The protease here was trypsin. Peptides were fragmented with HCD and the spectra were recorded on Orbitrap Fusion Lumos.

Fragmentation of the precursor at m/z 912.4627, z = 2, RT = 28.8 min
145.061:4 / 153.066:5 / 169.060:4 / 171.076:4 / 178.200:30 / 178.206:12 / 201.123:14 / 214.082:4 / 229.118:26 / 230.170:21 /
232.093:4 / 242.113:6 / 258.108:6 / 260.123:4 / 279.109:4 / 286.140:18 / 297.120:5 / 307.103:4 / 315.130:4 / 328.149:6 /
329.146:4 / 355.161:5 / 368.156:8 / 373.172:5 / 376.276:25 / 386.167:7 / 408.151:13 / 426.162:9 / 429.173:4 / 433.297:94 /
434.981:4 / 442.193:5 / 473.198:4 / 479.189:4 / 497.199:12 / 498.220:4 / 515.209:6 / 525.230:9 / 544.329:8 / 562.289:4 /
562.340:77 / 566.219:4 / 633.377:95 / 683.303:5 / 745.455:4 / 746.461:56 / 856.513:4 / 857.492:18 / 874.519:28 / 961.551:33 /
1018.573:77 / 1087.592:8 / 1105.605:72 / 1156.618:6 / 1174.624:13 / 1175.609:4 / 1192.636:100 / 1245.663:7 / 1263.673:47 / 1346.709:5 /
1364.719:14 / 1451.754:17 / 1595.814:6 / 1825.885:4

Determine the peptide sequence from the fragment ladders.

Given a precursor m/z of 912.4627 and a charge of 2+, the neutral mass equals 1822.911 Da.

From the C-terminus, the y series, with water plus one proton (19.018) as its origin:
y1 376.276: +357.258 = K(+229.16)
y2 433.297: +57.021 = G
y3 562.340: +129.043 = E
y4 633.377: +71.037 = A
y5 746.461: +113.084 = L/I
y6 874.519: +128.058 = Q
y7 961.551: +87.032 = S
y8 1018.573: +57.022 = G
y9 1105.605: +87.032 = S
y10 1192.636: +87.031 = S
y11 1263.673: +71.037 = A
y12 1364.719: +101.046 = T
y13 1451.754: +87.035 = S
y15 1595.814: +144.060 = a gap that fits G + S (order open)
Taking the last y ion from MH+ leaves 228.10 = a gap that fits D + L/I, or E + V, or M + P, or N + N (order open)

b-ion series, N-terminus onward, starting at 1.007 (a proton):
b2 229.118: +228.111 = a gap that fits D + L/I, or E + V, or M + P (order open)
b3 286.140: +57.022 = G
b4 373.172: +87.032 = S

Reading, N- to C-terminus: (228.111 Da)GSSTASSGSQLAEGK[+229.1629] (unresolved stretches are given as masses). L stands for leucine or isoleucine, which have the same mass.

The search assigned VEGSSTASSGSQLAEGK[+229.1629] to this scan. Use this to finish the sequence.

- VE: calculated 228.111, observed 228.111
Its calculated mass is 1822.911 Da, and the precursor gives 1822.911.

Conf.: 99%
Annotation:
int GS: 145.061
a2: 201.123
int GSS-H2O: 214.082
b2: 229.118
tag ion: 230.170
int GSS: 232.093
int STA-H2O: 242.113
int AEG: 258.108
int STA: 260.123
b3: 286.140
b4-H2O: 355.161
b4: 373.172
y1: 376.276
y2: 433.297
b5-H2O: 442.193
y3-H2O: 544.329
y3: 562.340
y4: 633.377
y5: 746.461
y6-H2O: 856.513
y6-NH3: 857.492
y6: 874.519
y7: 961.551
y8: 1018.573
y9-H2O: 1087.592
y9: 1105.605
y10-H2O: 1174.624
y10-NH3: 1175.609
y10: 1192.636
y11-H2O: 1245.663
y11: 1263.673
y12-H2O: 1346.709
y12: 1364.719
y13: 1451.754
y15: 1595.814